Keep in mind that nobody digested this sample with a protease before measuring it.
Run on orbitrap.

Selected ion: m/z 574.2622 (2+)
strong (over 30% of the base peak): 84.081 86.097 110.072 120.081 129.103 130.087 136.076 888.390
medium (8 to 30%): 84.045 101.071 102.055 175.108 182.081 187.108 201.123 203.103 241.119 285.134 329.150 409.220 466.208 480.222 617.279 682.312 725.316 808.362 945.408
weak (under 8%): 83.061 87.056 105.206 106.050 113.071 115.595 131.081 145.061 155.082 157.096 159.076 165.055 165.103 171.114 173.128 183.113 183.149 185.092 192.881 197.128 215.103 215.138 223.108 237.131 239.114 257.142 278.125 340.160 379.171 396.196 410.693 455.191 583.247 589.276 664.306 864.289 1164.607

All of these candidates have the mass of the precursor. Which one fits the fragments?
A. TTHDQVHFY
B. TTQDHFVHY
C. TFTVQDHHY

A (TTHDQVHFY). The number of matched b and y ions is 10 for A, 4 for B and 1 for C.

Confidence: almost certain, 99%
Annotated peaks: 182.081 -> y1, 329.150 -> y2, 466.208 -> y3, 808.362 -> y6, 945.408 -> y7, 203.103 -> b2, 340.160 -> b3, 455.191 -> b4, 583.247 -> b5, 682.312 -> b6, 185.092 -> b2-H2O, 664.306 -> b6-H2O, 175.108 -> a2, 239.114 -> int(TH), 257.142 -> int(HF-CO), 285.134 -> int(HF), 480.222 -> int(HDQV), 84.045 -> immonium Q-NH3, 101.071 -> immonium Q, 110.072 -> immonium H, 120.081 -> immonium F, 136.076 -> immonium Y